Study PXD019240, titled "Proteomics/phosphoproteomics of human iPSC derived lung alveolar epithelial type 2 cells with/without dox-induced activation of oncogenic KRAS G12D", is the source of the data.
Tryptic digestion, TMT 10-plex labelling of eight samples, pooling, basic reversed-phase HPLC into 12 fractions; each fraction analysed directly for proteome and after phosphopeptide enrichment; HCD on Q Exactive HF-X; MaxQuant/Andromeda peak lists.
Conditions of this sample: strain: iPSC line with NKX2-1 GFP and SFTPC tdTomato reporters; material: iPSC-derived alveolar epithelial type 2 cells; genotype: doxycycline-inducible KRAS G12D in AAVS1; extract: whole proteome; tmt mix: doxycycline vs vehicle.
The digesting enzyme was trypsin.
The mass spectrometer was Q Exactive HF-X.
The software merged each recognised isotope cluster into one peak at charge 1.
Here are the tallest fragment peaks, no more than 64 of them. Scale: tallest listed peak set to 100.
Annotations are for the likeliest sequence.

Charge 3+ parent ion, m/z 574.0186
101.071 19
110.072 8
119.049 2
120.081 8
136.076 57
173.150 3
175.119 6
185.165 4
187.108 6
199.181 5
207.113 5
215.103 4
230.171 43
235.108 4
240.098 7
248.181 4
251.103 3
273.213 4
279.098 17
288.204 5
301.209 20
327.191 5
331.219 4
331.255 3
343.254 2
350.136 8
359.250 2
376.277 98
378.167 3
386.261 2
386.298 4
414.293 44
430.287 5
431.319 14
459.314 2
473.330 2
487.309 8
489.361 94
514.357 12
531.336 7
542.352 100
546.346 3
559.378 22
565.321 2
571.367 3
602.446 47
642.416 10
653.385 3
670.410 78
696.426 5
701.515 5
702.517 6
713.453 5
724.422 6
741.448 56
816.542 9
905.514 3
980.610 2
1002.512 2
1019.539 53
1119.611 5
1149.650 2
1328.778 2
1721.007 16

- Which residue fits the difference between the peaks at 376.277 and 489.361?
  Peak-to-peak difference 113.084; matches leucine or isoleucine (L/I), residue mass 113.084.

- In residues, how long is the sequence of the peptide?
  Length: 11 residues.

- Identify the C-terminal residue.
  That is lysine (K).

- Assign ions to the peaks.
  376.28 y1, 489.36 y2, 602.45 y3, 701.52 y4, 816.54 y5, 301.21 b1, 414.29 b2, 542.35 b3, 670.41 b4, 741.45 b5, 1019.54 b7, 359.25 y1-NH3, 653.39 b4-NH3, 724.42 b5-NH3, 1002.51 b7-NH3, 273.21 a1, 386.30 a2, 514.36 a3, 642.42 a4, 713.45 a5, 187.11 internal DV-CO, 207.11 internal AY-CO, 215.10 internal DV, 235.11 internal AY, 251.10 internal YD-CO, 279.10 internal YD, 350.14 internal AYD, 378.17 internal YDV, 101.07 Imm-Q, 136.08 Imm-Y, 230.17 intact tag

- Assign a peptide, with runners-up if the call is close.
  [TMT6plex]-ALQQAYDVLIK[TMT6plex]
Reliability: 0.99

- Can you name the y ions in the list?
  y1, y2, y3, y4 and y5.

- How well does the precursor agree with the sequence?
  +0.2 ppm, based on a calculated m/z of 574.0185.